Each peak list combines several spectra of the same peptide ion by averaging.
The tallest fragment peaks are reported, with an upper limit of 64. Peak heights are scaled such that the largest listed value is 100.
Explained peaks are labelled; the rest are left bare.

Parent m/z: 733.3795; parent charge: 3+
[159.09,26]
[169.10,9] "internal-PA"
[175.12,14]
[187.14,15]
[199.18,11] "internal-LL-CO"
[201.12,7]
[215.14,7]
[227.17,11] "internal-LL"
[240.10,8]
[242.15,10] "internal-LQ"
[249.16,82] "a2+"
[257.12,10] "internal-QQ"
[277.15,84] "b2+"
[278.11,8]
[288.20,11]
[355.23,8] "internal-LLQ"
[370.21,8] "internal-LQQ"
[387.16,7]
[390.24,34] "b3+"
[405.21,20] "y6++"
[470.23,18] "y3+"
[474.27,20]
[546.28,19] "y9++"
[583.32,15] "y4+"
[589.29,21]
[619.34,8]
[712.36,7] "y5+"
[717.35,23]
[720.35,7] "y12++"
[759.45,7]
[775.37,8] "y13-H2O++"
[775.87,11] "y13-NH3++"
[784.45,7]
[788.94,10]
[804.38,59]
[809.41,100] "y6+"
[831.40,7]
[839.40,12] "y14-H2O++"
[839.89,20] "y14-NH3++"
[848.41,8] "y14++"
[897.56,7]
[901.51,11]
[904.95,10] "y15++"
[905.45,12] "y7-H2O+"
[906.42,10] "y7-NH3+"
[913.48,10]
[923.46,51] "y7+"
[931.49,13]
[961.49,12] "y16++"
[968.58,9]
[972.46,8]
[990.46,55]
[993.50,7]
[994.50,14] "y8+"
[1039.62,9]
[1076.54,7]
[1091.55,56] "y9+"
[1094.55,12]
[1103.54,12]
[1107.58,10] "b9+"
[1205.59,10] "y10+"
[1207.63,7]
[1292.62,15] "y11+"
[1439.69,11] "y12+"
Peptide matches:
  YLLLQQFSNPANPEIH(+57.02)EK - favoured, 80%
  YLLLQQFSNPANPEIHE(+57.02)K - outside chance, 15%
The peaks do not settle the modification site.
Species: Escherichia coli

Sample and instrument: This one is from Escherichia coli. Dissociation method: HCD.